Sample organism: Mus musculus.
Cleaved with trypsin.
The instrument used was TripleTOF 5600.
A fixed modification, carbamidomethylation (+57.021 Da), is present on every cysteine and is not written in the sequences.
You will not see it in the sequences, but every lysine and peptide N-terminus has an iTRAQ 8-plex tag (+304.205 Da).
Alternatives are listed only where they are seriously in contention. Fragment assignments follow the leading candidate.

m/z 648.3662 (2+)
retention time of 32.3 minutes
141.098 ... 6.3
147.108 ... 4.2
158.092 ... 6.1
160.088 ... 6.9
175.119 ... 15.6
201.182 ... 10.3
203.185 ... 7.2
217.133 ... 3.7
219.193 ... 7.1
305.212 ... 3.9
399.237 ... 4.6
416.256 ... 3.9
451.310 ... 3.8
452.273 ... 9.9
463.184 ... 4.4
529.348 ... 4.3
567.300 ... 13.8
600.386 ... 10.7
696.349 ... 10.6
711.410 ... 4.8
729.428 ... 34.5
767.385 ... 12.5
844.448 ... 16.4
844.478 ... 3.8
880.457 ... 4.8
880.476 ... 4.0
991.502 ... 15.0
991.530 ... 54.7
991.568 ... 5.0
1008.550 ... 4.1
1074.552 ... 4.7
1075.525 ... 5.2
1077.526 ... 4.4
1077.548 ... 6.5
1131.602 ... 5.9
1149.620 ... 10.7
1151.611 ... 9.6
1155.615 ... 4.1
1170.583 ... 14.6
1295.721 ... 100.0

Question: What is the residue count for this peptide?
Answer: 8 residues.

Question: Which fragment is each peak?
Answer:
175.119 y1
416.256 y3
529.348 y4
600.386 y5
729.428 y6
844.448 y7
452.273 b1
567.300 b2
696.349 b3
767.385 b4
880.476 b5
1008.550 b6
158.092 y1-NH3
399.237 y3-NH3
711.410 y6-H2O
991.502 b6-NH3
1295.721 parent
305.212 tag ion

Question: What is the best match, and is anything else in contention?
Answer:
1. FDEAIQLR (99%)

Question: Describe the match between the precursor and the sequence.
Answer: Computed m/z 648.3667, giving -0.7 ppm error.

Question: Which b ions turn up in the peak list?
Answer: b1, b2, b3, b4, b5 and b6.